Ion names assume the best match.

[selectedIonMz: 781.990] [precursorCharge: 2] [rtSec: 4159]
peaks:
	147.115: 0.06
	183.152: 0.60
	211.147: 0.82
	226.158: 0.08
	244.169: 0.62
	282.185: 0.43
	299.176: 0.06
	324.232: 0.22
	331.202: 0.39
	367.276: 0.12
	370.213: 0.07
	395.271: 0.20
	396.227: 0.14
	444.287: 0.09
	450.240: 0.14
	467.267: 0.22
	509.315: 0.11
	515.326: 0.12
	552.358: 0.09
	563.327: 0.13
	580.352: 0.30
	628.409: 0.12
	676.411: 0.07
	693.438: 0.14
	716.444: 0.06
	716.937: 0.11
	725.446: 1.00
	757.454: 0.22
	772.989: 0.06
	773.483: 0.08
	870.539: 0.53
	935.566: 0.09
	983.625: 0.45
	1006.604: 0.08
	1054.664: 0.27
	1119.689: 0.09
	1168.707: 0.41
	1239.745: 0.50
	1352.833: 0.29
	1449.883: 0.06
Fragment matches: 147.115 y1 +K; 244.169 y2 +P; 331.202 y3 +S; 444.287 y4 +L; 515.326 y5 +A; 628.409 y6 +L; 757.454 y7 +E; 870.539 y8 +I; 983.625 y9 +I; 1054.664 y10 +A; 1168.707 y11 +N; 1239.745 y12 +A; 1352.833 y13 +L; 1449.883 y14 +P; 725.446 y14++; 211.147 b2 +IP; 324.232 b3 +L; 395.271 b4 +A; 509.315 b5 +N; 580.352 b6 +A; 693.438 b7 +I; 935.566 b9 +IE; 1119.689 b11 +LA; 226.158 y2-H2O; 716.444 y14-H2O++; 716.937 y14-NH3++; 563.327 b6-NH3; 676.411 b7-NH3; 183.152 a2; 367.276 a4; 552.358 a6; 772.989 parent-H2O++; 773.483 parent-NH3++; 282.185 internal PLA; 299.176 internal LAN; 370.213 internal LANA; 396.227 internal PLAN; 467.267 internal PLANA
Hits:
* IPLANAIIELALSPK (confidence 99%)
Modifications: none
Elemental formula: C73H127N17O20
Monoisotopic mass: 1561.9443 Da
Matched intensity: 98%
Backbone bonds with an ion: 14 of 14
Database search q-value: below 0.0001

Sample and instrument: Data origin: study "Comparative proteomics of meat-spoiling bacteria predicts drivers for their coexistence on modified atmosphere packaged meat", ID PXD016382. Sample conditions: material: bacterial cells; medium: meat simulation medium; time: exponential growth phase. The peptides result from digestion with trypsin. Fragmentation was carried out by HCD, with Q Exactive HF-X as the instrument.